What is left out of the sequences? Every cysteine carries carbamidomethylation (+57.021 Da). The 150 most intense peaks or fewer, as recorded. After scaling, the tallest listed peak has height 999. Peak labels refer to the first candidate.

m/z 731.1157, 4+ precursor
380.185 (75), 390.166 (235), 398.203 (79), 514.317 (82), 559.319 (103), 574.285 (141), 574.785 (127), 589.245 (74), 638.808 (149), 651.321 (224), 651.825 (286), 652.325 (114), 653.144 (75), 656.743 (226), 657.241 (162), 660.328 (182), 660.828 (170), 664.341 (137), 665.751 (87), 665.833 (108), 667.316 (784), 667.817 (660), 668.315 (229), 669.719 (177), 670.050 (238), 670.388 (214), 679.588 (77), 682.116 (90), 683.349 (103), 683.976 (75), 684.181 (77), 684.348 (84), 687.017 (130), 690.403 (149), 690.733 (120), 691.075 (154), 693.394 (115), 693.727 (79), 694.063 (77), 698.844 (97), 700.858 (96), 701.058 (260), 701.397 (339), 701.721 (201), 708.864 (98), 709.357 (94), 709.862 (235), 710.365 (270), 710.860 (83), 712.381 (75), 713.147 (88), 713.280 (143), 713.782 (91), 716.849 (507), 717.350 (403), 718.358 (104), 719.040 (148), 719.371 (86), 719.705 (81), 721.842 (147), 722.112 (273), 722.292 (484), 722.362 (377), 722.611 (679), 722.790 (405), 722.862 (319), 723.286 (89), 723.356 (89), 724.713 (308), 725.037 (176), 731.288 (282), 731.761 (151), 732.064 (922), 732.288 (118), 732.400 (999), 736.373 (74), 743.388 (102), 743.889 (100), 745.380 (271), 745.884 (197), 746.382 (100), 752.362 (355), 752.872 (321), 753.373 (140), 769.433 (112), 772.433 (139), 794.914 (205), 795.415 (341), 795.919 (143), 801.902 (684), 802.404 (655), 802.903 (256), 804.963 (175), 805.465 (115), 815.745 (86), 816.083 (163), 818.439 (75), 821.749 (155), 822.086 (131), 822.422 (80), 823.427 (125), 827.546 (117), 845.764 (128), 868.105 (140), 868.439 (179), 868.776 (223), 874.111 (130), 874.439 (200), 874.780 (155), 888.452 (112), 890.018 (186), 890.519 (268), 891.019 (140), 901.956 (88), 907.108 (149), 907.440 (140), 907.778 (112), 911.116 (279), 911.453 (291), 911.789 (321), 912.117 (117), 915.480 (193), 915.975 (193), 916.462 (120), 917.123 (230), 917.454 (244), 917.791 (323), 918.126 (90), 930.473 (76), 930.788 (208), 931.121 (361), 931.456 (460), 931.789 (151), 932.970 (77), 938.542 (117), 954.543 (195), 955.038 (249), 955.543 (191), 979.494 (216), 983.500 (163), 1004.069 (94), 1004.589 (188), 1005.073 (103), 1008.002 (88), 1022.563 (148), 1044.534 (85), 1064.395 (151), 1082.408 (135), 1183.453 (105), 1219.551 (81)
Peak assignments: 574.29 [y10++] | 638.81 [y11++ +E] | 667.32 [y12++ +G] | 716.85 [y13++ +V] | 752.36 [y14++ +A] | 801.90 [y15++ +V] | 901.96 [y17++ +TV] | 930.47 [y18++ +G] | 874.11 [y25+++] | 917.12 [y26+++ +E] | 589.25 [b6] | 660.33 [b13++] | 709.86 [b14++ +V] | 745.38 [b15++ +A] | 794.91 [b16++ +V] | 823.43 [b17++ +G] | 916.46 [b19++ +EG] | 907.11 [b26+++] | 930.79 [b27+++ +A] | 651.32 [b13-H2O++] | 700.86 [b14-H2O++] | 736.37 [b15-H2O++] | 574.79 [y10++ iso1] | 651.83 [b13-H2O++ iso1] | 652.33 [b13-H2O++ iso2] | 660.83 [b13++ iso1] | 667.82 [y12++ iso1] | 668.32 [y12++ iso2] | 710.37 [b14++ iso1] | 717.35 [y13++ iso1] | 745.88 [b15++ iso1] | 746.38 [b15++ iso2] | 795.42 [b16++ iso1] | 795.92 [b16++ iso2] | 802.40 [y15++ iso1] | 802.90 [y15++ iso2] | 874.44 [y25+++ iso1] | 874.78 [y25+++ iso2] | 907.44 [b26+++ iso1] | 907.78 [b26+++ iso2] | 917.45 [y26+++ iso1] | 917.79 [y26+++ iso2] | 918.13 [y26+++ iso3] | 931.12 [b27+++ iso1] | 931.46 [b27+++ iso2] | 931.79 [b27+++ iso3]
Proposed sequence: ATESAEKPTFGTVVAVGEGREDEETKAL
How sure: 99%
Molecular formula: C124H201N33O48; Explained intensity: 38%; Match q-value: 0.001; Protein's organism: Chlamydomonas reinhardtii; Precursor neutral mass: 2920.434 Da

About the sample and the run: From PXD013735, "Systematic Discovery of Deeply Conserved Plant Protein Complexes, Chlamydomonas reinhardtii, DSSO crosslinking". Biological source: Chlamydomonas reinhardtii. The sample was digested using chymotrypsin. For these measurements the instrument was Orbitrap Fusion Lumos and fragmentation was done by CID.